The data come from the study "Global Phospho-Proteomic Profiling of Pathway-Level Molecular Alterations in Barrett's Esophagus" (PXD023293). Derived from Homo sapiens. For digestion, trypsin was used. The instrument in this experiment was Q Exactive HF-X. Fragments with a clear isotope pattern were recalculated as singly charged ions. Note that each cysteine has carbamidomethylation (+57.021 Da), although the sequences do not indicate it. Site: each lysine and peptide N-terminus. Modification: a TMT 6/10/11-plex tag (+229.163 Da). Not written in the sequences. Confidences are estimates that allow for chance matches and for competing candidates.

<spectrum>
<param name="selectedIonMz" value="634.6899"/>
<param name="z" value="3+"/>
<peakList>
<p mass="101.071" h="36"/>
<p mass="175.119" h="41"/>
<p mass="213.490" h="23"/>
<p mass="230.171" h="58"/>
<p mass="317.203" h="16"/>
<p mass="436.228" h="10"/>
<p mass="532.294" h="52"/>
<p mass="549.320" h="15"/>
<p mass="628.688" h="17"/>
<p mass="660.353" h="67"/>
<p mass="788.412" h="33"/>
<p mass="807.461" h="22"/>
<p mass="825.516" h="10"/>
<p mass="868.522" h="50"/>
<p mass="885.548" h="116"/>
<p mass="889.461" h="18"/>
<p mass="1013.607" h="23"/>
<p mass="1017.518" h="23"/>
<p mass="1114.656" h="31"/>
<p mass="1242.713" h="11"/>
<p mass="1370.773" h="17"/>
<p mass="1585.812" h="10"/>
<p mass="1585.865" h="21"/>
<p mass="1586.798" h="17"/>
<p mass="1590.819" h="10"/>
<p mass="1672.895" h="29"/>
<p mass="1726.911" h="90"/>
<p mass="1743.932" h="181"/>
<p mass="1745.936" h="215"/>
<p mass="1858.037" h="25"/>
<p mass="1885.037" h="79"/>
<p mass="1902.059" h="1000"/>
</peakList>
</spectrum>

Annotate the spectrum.
1902.059 → parent
885.548 → y5
660.353 → b4
230.171 → cleaved tag
532.294 → b3
868.522 → y5-NH3
175.119 → y1
101.071 → Imm-Q
788.412 → b5
1114.656 → y7
1017.518 → b7
1013.607 → y6
1585.865 → y11
889.461 → b6
628.688 → parent-H2O+++
1370.773 → y9
317.203 → b1
549.320 → y7-NH3++
1242.713 → y8

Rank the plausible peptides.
{"SSQQQTQPQKQR": 0.99}